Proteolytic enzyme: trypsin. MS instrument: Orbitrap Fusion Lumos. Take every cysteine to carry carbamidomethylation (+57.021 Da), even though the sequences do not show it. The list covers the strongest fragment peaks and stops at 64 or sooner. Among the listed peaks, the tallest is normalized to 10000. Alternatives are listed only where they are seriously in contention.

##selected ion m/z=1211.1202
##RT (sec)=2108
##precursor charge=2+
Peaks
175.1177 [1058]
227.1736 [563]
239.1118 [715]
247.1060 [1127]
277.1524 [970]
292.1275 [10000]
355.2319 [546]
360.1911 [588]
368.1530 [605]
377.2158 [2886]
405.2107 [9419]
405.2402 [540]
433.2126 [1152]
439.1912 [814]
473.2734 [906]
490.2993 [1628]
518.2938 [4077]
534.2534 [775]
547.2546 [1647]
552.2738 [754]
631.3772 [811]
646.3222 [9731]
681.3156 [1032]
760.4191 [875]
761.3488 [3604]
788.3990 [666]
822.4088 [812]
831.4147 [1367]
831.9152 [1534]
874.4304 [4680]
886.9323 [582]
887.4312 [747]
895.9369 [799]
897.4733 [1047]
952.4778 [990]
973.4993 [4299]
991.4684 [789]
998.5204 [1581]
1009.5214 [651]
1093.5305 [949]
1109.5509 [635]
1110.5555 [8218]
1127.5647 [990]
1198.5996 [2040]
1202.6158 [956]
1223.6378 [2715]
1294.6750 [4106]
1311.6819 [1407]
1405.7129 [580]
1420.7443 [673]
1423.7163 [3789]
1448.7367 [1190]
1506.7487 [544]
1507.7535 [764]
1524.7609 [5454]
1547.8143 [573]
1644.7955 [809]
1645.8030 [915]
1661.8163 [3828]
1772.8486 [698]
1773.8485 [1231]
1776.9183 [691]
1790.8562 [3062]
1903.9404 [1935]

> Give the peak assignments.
{"175.1177": "y1", "433.2126": "y4", "547.2546": "y5", "646.3222": "y6", "761.3488": "y7", "874.4304": "y8", "973.4993": "y9", "1110.5555": "y10", "1223.6378": "y11", "1294.6750": "y12", "1423.7163": "y13", "1524.7609": "y14", "1661.8163": "y15", "831.4147": "y15^2+", "1790.8562": "y16", "895.9369": "y16^2+", "1903.9404": "y17", "952.4778": "y17^2+", "292.1275": "b3", "405.2107": "b4", "518.2938": "b5", "631.3772": "b6", "760.4191": "b7", "897.4733": "b8", "998.5204": "b9", "1127.5647": "b10", "1198.5996": "b11", "1311.6819": "b12", "1448.7367": "b13", "1547.8143": "b14", "1093.5305": "y10-NH3", "1405.7129": "y13-H2O", "1506.7487": "y14-H2O", "1644.7955": "y15-NH3", "822.4088": "y15-H2O^2+", "1772.8486": "y16-H2O", "1773.8485": "y16-NH3", "886.9323": "y16-H2O^2+", "1109.5509": "b10-H2O", "377.2158": "a4", "490.2993": "a5", "1420.7443": "a13", "1202.6158": "precursor-NH3^2+", "227.1736": "int. LI", "239.1118": "int. HT", "277.1524": "int. YL", "368.1530": "int. EHT", "439.1912": "int. HTEA", "831.9152": "y15^2+ M+1", "887.4312": "y16-H2O^2+ M+1", "1507.7535": "y14-H2O M+1", "1645.8030": "y15-NH3 M+1"}

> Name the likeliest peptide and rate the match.
#1 GAYLIIEHTEALHVIDVNSGNR [99%]

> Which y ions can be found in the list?
y1, y4, y5, y6, y7, y8, y9, y10, y11, y12, y13, y14, y15, y16 and y17.

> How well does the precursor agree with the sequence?
Taking 1211.1297 as the calculated m/z, the error equals -7.8 ppm.